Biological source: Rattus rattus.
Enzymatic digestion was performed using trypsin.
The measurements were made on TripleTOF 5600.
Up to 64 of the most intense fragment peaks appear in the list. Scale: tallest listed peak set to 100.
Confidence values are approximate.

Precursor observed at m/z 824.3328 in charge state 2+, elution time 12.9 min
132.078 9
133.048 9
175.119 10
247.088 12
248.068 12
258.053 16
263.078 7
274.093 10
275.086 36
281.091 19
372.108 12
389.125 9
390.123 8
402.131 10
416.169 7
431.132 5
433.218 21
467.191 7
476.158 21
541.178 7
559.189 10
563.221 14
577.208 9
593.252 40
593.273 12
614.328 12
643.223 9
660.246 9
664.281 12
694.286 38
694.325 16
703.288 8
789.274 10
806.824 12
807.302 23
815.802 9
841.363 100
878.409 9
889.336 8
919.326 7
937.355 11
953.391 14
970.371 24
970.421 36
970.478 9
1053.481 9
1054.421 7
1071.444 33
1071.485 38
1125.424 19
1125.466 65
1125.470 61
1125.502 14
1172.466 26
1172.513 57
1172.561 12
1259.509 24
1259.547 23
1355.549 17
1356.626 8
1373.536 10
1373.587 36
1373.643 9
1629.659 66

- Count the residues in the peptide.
  14 residues.

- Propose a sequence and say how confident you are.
  1) NC(cam)NSTTEFTC(cam)SNGR (very strong)

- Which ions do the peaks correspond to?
  y1 = 175.119; y4 = 433.218; y5 = 593.252; y6 = 694.286; y7 = 841.363; y8 = 970.421; y9 = 1071.444; y10 = 1172.513; y11 = 1259.547; y12 = 1373.587; b2 = 275.086; b3 = 389.125; b4 = 476.158; b5 = 577.208; b7 = 807.302; y8-17 = 953.391; y9-17 = 1054.421; y12-18 = 1355.549; b2-17 = 258.053; b5-18 = 559.189; b6-18 = 660.246; b7-18 = 789.274; b8-17 = 937.355; a2 = 247.088; p-17^2 = 815.802

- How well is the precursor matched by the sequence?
  The error is +5.9 ppm relative to the theoretical m/z of 824.3279.

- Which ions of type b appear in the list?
  b2, b3, b4, b5 and b7.

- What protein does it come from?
  Low-density lipoprotein receptor-related protein 2 (Lrp2, P98158, Rattus norvegicus), residues 2780 to 2793; the same sequence is also encoded elsewhere (other genes: 1).

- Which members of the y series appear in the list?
  y1, y4, y5, y6, y7, y8, y9, y10, y11 and y12.